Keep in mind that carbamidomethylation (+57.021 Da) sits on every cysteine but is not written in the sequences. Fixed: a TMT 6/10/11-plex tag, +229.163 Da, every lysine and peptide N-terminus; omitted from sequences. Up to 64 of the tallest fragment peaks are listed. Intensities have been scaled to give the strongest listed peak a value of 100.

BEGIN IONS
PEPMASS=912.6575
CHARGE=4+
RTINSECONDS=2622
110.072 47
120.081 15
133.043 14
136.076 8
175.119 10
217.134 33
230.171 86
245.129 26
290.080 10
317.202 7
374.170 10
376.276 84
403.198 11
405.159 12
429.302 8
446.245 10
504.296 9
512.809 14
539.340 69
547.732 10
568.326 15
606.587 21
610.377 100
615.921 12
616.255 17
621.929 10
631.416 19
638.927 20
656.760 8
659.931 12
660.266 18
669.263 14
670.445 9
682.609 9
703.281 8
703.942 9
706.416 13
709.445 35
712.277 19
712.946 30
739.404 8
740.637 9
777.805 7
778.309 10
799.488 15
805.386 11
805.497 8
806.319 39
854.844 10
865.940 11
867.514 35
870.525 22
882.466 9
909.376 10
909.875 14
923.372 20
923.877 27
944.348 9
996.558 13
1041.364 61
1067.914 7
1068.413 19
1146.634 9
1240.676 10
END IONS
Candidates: {"SECCCDGGRGWGPHCEICPFEGTVAYK": "high"}
Mods: only the fixed ones | Calculated monoisotopic mass: 3646.5926 Da | Intensity explained: 67% | Cleavages seen: 16 of 26 | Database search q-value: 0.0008 | Measured neutral mass: 3646.601 Da | Order taken from the database: C3-D6, G7-W11, I17-C18, P19-F20, G22-T23
Identified fragments: 110.072 imm H, 120.081 imm F, 133.043 imm C(cam), 136.076 imm Y, 217.134 PF-CO internal, 230.171 cleaved tag, 245.129 PF internal, 290.080 EC internal, 317.202 b1, 374.170 PFE internal, 376.276 y1, 405.159 CPF internal, 446.245 b2, 539.340 y2, 610.377 y3, 615.921 b14+++, 616.255 b14+++ M+1, 669.263 b15+++, 709.445 y4, 712.277 b16+++, 777.805 b11++, 778.309 b11++ M+1, 806.319 b12++, 854.844 b13++, 867.514 y6, 923.372 b14++, 923.877 b14++ M+1, 996.558 y7, 1041.364 b6, 1067.914 b16++, 1240.676 y9

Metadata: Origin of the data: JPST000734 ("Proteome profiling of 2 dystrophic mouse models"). The biological material was derived from Mus musculus. The sample: strain: C57BL/6 background; material: tibialis anterior muscle; health: mixed: healthy and Duchenne muscular dystrophy models; time: 16 weeks of age; multiplexed genotypes: wild type, mdx, mdx52 (3 mice each); fraction: IEF fraction 64. The peptides result from digestion with trypsin. These are HCD spectra acquired on Q Exactive.